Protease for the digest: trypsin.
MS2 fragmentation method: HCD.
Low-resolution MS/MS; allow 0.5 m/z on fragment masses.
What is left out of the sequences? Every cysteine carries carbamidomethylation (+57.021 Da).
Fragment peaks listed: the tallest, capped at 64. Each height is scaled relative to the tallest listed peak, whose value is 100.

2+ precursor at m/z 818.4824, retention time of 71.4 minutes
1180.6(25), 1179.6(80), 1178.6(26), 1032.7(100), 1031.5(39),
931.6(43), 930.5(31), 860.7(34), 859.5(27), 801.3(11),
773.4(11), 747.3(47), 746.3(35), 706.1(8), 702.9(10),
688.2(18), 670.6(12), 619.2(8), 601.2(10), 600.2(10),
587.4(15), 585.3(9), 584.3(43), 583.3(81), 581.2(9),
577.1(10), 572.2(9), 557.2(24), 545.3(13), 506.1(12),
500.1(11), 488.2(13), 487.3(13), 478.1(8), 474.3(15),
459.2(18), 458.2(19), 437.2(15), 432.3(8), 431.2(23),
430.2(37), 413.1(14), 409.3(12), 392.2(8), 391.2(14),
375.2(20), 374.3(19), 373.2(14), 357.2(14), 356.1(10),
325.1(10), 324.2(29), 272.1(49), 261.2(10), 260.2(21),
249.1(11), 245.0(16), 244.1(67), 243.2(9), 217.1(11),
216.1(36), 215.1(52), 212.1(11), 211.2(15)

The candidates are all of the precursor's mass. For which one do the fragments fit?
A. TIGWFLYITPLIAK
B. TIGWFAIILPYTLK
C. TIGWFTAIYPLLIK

C fits best. Ion matches (b and y): 5 for A, 6 for B and 13 for C.

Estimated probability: 99%
Marked peaks: b2 215.1, a3 244.1, y2 260.2, b3 272.1, y3-NH3 356.1, y3 373.2, y7++ or a4 430.2, b4 458.2, a5 577.1, y5 583.3, b6-H2O 688.2, y6 746.3, y7 859.5, y8 930.5, y9 1031.5, y10 1178.6